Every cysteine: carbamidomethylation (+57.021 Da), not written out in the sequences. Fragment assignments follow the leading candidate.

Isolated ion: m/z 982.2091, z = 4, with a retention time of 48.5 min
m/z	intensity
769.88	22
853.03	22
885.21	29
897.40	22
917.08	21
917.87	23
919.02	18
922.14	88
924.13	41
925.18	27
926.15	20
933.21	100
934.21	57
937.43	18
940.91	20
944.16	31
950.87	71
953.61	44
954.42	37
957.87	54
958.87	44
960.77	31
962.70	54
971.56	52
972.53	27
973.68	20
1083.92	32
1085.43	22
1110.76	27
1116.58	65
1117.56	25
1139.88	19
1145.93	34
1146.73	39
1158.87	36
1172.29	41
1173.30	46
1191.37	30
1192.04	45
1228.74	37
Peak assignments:
885.21,b26^3
940.91,y18^2
957.87,precursor-H3PO4^4
971.56,y9
972.53,y9 iso1
1145.93,y22^2
1191.37,y35^3
Rank 1: LLQGPAPSS(ph)PSKAPHSPESPGHSDNPQSSPDSLEASPR, long shot or LLQGPAPSSPSKAPHS(ph)PESPGHSDNPQSSPDSLEASPR, long shot or LLQGPAPSSPSKAPHSPES(ph)PGHSDNPQSSPDSLEASPR, long shot or LLQGPAPS(ph)SPSKAPHSPESPGHSDNPQSSPDSLEASPR, long shot
Precursor neutral mass: 3924.807 Da

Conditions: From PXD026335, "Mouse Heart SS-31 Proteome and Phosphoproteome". Taxonomy: Mus musculus. The protease here was trypsin. Fragmentation used: CID. MS2 resolution: low (0.5 m/z tolerance).